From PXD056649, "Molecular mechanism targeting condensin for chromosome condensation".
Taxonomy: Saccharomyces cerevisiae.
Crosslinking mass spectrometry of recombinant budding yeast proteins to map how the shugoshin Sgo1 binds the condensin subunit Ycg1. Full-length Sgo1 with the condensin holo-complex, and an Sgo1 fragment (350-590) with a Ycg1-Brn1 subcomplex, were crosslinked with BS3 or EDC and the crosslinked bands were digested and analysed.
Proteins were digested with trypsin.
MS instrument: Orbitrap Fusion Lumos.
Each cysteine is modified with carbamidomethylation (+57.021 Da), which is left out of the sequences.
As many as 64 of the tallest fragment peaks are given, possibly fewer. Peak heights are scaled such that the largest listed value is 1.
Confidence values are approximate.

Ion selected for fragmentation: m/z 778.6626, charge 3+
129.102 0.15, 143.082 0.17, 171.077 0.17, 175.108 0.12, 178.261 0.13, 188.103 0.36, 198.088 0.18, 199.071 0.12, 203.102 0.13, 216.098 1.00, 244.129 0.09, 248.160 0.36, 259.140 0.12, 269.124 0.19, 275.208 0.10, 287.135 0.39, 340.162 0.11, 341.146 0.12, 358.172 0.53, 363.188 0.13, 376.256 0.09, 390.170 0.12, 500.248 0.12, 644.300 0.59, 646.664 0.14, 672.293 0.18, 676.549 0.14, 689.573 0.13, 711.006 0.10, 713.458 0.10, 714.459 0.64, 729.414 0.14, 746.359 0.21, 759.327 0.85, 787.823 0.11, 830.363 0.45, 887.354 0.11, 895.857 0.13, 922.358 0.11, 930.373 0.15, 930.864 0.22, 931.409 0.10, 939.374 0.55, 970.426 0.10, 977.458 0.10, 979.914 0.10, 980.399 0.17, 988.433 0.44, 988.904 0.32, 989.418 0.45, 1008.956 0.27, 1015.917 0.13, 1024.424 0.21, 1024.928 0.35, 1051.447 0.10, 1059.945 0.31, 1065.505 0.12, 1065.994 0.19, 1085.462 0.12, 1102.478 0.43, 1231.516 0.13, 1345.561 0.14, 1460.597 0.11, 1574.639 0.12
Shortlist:
1. NTAAVSSENDNENGTAN(deam)GSHDTK	high
Calculated mass: 2332.9640 Da
Error: +0.9 ppm
Bond coverage: 18 of 22
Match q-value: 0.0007
Protein match: Zinc-regulated transporter 1 (ZRT1, P32804)
Protein positions: 173-195
Taxon: Saccharomyces cerevisiae
Neutral mass: 2332.966 Da
Residues the ladder does not order: N1-T2, S7-E8, G18-S19, T22-K23
Peak assignments: 248.160 [y2] | 363.188 [y3] | 500.248 [y4] | 644.300 [y6] | 759.327 [y7] | 830.363 [y8] | 931.409 [y9] | 988.433 [y10] | 1102.478 [y11] | 1231.516 [y12] | 1345.561 [y13] | 1460.597 [y14] | 1574.639 [y15] | 787.823 [y15++] | 895.857 [y17++] | 939.374 [y18++] | 988.904 [y19++] | 1024.424 [y20++] | 1059.945 [y21++] | 216.098 [b2] | 287.135 [b3] | 358.172 [b4] | 989.418 [b10] | 129.102 [y1-H2O] | 970.426 [y10-H2O] | 930.373 [y18-H2O++] | 930.864 [y18-NH3++] | 980.399 [y19-NH3++] | 1015.917 [y20-NH3++] | 198.088 [b2-H2O] | 199.071 [b2-NH3] | 269.124 [b3-H2O] | 340.162 [b4-H2O] | 341.146 [b4-NH3] | 188.103 [a2] | 259.140 [a3] | 143.082 [internal-AA] | 244.129 [internal-TAA] | 1024.928 [y20++ iso1]